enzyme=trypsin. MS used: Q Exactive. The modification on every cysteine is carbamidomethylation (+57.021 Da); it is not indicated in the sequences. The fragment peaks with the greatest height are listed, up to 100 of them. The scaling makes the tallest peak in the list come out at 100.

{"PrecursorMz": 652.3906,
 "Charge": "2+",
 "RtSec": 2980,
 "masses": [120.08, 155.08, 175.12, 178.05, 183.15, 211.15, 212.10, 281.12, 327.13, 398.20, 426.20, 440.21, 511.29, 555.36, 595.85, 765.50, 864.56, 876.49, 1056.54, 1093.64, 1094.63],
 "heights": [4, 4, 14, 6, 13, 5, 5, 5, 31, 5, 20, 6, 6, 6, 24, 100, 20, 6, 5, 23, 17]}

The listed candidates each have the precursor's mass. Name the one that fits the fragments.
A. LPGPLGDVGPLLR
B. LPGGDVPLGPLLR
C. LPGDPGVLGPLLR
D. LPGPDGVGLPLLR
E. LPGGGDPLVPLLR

B, i.e. LPGGDVPLGPLLR.

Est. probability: 99%
Assignments: y1 = 175.12 | y5 = 555.36 | y7 = 765.50 | y8 = 864.56 | y11 = 1093.64 | y12^2 = 595.85 | b2 = 211.15 | b5 = 440.21 | a2 = 183.15 | int. PG = 155.08 | int. PGG = 212.10 | int. PGGD = 327.13 | int. PGGDV = 426.20